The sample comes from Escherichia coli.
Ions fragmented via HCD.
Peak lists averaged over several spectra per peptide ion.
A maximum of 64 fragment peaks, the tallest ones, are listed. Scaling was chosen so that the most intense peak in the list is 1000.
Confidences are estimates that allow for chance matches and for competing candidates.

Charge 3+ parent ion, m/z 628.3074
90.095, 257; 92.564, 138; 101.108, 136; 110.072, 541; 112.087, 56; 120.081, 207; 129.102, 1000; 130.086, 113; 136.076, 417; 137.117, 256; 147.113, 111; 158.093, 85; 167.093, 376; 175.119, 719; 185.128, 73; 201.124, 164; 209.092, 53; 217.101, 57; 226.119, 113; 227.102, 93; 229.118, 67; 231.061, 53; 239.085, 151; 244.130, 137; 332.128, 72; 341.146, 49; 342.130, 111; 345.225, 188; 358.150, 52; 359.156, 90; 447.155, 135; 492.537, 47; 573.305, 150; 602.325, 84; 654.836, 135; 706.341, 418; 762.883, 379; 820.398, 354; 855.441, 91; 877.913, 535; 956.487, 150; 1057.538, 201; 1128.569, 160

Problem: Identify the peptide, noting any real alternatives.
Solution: {"KDDICYATTNRQEAVR": "high, 99%"}

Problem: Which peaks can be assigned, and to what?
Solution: 175.12: y1, 877.91: y15++, 706.34: y12++, 136.08: immonium Y, 762.88: y13++, 820.40: y14++, 1057.54: y9-NH3, 345.23: y3, 201.12: int. DI-CO, 1128.57: y10-NH3, 573.31: y10++, 956.49: y8-NH3, 244.13: b2, 101.11: a1, 654.84: y11++, 447.16: int. DDIC, 226.12: b2-H2O, 342.13: b3-NH3, 227.10: b2-NH3, 855.44: y7-NH3, 359.16: b3, 158.09: y1-NH3, 602.33: y5, 332.13: int. DIC, 229.12: int. DI, 217.10: int. IC, 112.09: immonium R-NH3, 231.06: int. DD, 341.15: b3-H2O

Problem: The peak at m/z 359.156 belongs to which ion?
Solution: Identity of m/z 359.156: b3 - the first 3 residues (KDD), charge 1+.

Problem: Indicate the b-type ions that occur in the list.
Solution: b2 and b3.

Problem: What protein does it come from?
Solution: 4-hydroxy-3-methylbut-2-enyl diphosphate reductase (ispH, P62623), residues 193 to 208.